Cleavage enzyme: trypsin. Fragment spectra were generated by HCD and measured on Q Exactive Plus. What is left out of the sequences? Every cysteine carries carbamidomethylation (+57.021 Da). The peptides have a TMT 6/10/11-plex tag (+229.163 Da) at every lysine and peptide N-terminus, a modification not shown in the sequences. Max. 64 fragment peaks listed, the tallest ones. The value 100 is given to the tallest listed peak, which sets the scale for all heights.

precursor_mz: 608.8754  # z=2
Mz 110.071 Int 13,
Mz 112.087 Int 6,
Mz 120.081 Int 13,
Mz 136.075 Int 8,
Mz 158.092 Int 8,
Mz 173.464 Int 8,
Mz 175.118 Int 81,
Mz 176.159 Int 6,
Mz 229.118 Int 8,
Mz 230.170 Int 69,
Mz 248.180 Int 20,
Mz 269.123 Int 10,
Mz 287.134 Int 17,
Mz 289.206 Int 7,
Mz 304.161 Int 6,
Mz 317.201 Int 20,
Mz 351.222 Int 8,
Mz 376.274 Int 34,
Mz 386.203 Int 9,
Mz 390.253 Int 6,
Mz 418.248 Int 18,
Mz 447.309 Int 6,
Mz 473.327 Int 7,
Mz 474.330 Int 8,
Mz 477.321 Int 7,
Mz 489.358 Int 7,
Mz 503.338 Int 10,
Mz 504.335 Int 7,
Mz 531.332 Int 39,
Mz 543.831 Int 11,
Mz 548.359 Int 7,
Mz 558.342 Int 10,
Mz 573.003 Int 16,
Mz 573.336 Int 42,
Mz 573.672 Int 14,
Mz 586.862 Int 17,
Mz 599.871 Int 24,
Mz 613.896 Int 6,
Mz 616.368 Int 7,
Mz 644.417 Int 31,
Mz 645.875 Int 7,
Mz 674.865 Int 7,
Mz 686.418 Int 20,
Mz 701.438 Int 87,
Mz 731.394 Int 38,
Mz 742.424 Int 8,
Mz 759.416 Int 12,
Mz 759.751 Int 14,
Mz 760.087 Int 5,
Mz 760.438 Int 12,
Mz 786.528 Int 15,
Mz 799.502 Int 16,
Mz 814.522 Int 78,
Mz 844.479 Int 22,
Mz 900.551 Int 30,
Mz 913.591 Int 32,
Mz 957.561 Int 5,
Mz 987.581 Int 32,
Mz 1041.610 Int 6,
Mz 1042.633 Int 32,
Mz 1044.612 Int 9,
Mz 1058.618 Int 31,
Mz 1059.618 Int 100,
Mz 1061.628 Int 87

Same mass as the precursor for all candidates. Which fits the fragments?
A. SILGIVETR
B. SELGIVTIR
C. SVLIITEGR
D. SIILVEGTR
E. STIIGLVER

Option E. Series b and y, matched ions: 4 for A, 4 for B, 4 for C, 4 for D and 14 for E.

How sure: firm
Fragment assignments: [(175.118, "y(1) +R"), (304.161, "y(2) +E"), (573.336, "y(5) +GLV"), (686.418, "y(6) +I"), (799.502, "y(7) +I"), (900.551, "y(8) +T"), (317.201, "b(1) +S"), (418.248, "b(2) +T"), (531.332, "b(3) +I"), (644.417, "b(4) +I"), (701.438, "b(5) +G"), (814.522, "b(6) +L"), (913.591, "b(7) +V"), (1042.633, "b(8) +E"), (158.092, "y(1)-NH3"), (287.134, "y(2)-NH3"), (386.203, "y(3)-NH3"), (289.206, "a(1)"), (390.253, "a(2)"), (503.338, "a(3)"), (786.528, "a(6)"), (599.871, "prec-H2O++"), (229.118, "internal-VE"), (112.087, "immonium R-NH3"), (230.170, "cleaved tag")]